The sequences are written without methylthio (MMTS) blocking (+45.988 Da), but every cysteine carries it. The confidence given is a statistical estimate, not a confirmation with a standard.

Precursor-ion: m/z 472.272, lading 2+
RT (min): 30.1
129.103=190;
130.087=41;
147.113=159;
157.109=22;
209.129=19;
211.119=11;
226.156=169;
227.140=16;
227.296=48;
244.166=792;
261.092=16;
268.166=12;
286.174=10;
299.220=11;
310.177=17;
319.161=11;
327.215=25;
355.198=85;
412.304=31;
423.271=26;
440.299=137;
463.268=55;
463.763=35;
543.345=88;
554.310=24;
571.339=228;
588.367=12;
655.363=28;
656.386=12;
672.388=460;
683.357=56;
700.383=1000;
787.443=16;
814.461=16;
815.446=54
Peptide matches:
1) RAVIMEPK - confident
Mods: none
Elemental formula: C41H74N12O11S
Monoisotopic mass: 942.5321 Da
Share of listed intensity explained: 94%
Measured neutral mass: 942.529 Da
Residues the ladder does not order: A2-V3
Peak identities:
y1-H2O+	129.103
y1-NH3+	130.087
y1+	147.113
b2-NH3+	211.119
y2-H2O+	226.156
y2-NH3+	227.140
y2+	244.166
ME internal	261.092
b5++	286.174
a3+	299.220
b3+	327.215
y3-H2O+	355.198
a4+	412.304
b4-NH3+	423.271
b4+	440.299
precursor-H2O++	463.268
precursor-NH3++	463.763
a5+	543.345
b5-NH3+	554.310
b5+	571.339
a6+	672.388
b6-NH3+	683.357
b6+	700.383
y7+	787.443

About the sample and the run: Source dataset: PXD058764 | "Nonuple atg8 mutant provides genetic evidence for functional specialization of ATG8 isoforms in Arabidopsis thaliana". Material from Arabidopsis thaliana was analysed. Protein digestion was performed with trypsin. How were the spectra acquired? On Orbitrap Exploris 480, using HCD.